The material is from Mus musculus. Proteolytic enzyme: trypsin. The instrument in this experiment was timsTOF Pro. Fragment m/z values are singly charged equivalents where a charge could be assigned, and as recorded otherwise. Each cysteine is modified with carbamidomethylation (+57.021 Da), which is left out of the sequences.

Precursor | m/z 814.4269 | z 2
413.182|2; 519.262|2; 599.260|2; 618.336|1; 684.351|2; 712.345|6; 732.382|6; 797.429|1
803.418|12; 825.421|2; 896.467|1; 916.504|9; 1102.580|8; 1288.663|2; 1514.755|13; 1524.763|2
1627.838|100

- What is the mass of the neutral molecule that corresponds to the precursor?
  The value is 1626.839 Da, the product of (m/z − 1.00728) and 2.

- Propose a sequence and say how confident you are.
  1. IPEWWLANVACLR 99%

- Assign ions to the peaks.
  internal PEW: 413.182
internal PEWW: 599.260
y5: 618.336
a5: 684.351
b5: 712.345
y6: 732.382
a6: 797.429
y7: 803.418
b6: 825.421
b7: 896.467
y8: 916.504
y9: 1102.580
y10: 1288.663
y12: 1514.755
parent: 1627.838

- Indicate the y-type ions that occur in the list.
  y5, y6, y7, y8, y9, y10 and y12.

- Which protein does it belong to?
  Acyl-coenzyme A synthetase ACSM3, mitochondrial (Acsm3, Q3UNX5), residues 124 to 136.